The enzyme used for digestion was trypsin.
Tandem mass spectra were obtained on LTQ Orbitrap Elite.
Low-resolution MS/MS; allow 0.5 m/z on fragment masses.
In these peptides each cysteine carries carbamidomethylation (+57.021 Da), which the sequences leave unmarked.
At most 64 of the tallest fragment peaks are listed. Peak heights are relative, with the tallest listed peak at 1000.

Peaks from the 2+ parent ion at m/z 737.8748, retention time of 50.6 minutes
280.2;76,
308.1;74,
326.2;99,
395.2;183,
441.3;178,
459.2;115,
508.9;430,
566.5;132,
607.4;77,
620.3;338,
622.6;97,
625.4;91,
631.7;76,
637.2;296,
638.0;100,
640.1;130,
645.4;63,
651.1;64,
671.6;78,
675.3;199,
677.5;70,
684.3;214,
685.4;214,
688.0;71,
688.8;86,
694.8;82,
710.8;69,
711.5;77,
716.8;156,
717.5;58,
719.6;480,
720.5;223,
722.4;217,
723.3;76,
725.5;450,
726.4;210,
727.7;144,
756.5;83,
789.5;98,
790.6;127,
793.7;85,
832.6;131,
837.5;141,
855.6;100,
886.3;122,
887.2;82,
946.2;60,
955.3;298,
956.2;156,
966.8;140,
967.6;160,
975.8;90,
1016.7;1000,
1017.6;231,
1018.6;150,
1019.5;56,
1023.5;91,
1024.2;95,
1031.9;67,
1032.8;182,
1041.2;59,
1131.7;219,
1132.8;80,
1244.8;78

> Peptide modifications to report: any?
No modifications to list.

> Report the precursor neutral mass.
1473.735 Da, obtained as 2 × (m/z − 1.00728).

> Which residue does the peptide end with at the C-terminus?
That is lysine (K).

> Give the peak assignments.
| m/z | ion |
|---|---|
| 326.2 | b3-H2O |
| 441.3 | b4-H2O |
| 459.2 | b4 |
| 508.9 | y9(2+) |
| 566.5 | y10(2+) |
| 620.3 | y5 |
| 625.4 | b6-H2O |
| 719.6 | y6 |
| 720.5 | y6+i |
| 756.5 | b7 |
| 832.6 | y7 |
| 837.5 | b8-H2O |
| 855.6 | b8 |
| 1016.7 | y9 |
| 1017.6 | y9+i |
| 1131.7 | y10 |
| 1132.8 | y10+i |
| 1244.8 | y11 |

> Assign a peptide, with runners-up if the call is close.
ETLDPSLVDWTAK (prob. 99%)

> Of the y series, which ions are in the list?
y5, y6, y7, y9, y10 and y11.

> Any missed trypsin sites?
Count: 0.